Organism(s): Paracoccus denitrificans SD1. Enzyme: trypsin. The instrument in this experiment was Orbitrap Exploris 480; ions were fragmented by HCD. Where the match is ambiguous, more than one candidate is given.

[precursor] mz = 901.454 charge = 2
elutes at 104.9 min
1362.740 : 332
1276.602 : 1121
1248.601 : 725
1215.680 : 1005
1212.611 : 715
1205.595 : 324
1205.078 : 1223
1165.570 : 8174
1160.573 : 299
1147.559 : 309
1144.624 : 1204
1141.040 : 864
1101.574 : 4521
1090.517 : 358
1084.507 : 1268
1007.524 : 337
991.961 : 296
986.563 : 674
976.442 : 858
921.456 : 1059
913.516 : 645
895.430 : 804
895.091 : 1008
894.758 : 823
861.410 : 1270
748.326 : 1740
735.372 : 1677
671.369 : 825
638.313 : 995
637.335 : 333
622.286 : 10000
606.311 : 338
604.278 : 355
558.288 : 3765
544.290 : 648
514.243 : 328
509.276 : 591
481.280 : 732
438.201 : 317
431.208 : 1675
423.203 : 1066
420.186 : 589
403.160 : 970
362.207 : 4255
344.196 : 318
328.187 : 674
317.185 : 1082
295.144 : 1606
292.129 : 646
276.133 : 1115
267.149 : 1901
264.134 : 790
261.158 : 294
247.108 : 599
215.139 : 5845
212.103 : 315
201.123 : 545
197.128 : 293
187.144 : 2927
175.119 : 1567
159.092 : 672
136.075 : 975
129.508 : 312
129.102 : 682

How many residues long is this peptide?
Number of residues: 15.

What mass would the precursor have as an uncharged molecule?
It comes to 1800.893 Da, via (m/z − 1.00728) × 2.

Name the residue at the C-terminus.
That is lysine (K).

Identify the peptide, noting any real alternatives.
1. TLFFQPFWIPSGSM[Oxidation]K (prob. 99%)

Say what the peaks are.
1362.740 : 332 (unassigned)
1276.602 : 1121 (y11-NH3)
1248.601 : 725 (unassigned)
1215.680 : 1005 (unassigned)
1212.611 : 715 (unassigned)
1205.595 : 324 (unassigned)
1205.078 : 1223 (unassigned)
1165.570 : 8174 (y10)
1160.573 : 299 (unassigned)
1147.559 : 309 (y10-H2O)
1144.624 : 1204 (unassigned)
1141.040 : 864 (unassigned)
1101.574 : 4521 (y10-CH4SO)
1090.517 : 358 (unassigned)
1084.507 : 1268 (unassigned)
1007.524 : 337 (unassigned)
991.961 : 296 (unassigned)
986.563 : 674 (unassigned)
976.442 : 858 (unassigned)
921.456 : 1059 (y8)
913.516 : 645 (unassigned)
895.430 : 804 (unassigned)
895.091 : 1008 (unassigned)
894.758 : 823 (unassigned)
861.410 : 1270 (unassigned)
748.326 : 1740 (unassigned)
735.372 : 1677 (y7)
671.369 : 825 (y7-CH4SO)
638.313 : 995 (y11-H2O 2+)
637.335 : 333 (b5)
622.286 : 10000 (y6)
606.311 : 338 (unassigned)
604.278 : 355 (y6-H2O)
558.288 : 3765 (y6-CH4SO)
544.290 : 648 (int(PFWI))
514.243 : 328 (unassigned)
509.276 : 591 (b4)
481.280 : 732 (a4)
438.201 : 317 (y4)
431.208 : 1675 (int(PFW))
423.203 : 1066 (int(FFQ))
420.186 : 589 (unassigned)
403.160 : 970 (unassigned)
362.207 : 4255 (b3)
344.196 : 318 (b3-H2O)
328.187 : 674 (unassigned)
317.185 : 1082 (unassigned)
295.144 : 1606 (int(FF))
292.129 : 646 (unassigned)
276.133 : 1115 (int(FQ))
267.149 : 1901 (int(FF-CO))
264.134 : 790 (unassigned)
261.158 : 294 (int(LF))
247.108 : 599 (unassigned)
215.139 : 5845 (b2)
212.103 : 315 (unassigned)
201.123 : 545 (unassigned)
197.128 : 293 (b2-H2O)
187.144 : 2927 (a2)
175.119 : 1567 (unassigned)
159.092 : 672 (imm(W))
136.075 : 975 (unassigned)
129.508 : 312 (unassigned)
129.102 : 682 (y1-H2O)